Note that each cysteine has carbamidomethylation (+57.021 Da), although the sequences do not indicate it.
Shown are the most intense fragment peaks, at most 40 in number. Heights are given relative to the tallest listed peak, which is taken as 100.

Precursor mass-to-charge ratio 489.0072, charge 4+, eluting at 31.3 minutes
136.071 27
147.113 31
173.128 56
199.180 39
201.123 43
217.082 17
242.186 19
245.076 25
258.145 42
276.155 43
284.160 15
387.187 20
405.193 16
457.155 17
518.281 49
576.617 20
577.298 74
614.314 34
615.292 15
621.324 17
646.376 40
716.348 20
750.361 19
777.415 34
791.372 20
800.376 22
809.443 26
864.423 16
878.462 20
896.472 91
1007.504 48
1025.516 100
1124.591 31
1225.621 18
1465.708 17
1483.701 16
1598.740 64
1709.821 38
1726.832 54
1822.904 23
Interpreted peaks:
1025.516	y8
896.472	y7
1598.740	y13
173.128	int TV-28
1726.832	y14
518.281	y4
1007.504	y8-18
201.123	int TV
276.155	y2
258.145	y2-18
646.376	y5
199.180	a2
1709.821	y14-17
147.113	y1
1124.591	y9
809.443	y6
245.076	int DE
1822.904	y15-17
387.187	y3-18
878.462	y7-18
791.372	y13-17(2+)
242.186	int LK
1225.621	y10
1465.708	y12-18
217.082	int ES
405.193	y3
1483.701	y12
Peptide candidates: {"ILKDEETVESYKIEEK": "99%"}
Mods: none
Molecular formula: C86H141N19O32
Calculated monoisotopic mass: 1951.9990 Da
Neutral mass: 1952.000 Da
Order not shown by the fragments: none

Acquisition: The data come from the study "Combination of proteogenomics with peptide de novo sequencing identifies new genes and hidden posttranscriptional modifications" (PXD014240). Species sampled: Sordaria macrospora. Conditions of this sample: strain: R19027 (wild type); genotype: wild type; genome: PRJNA391581; material: mycelium; time: 7 days; medium: BMM liquid medium; method: trypsin digestion, pH 8. The sample was digested using trypsin.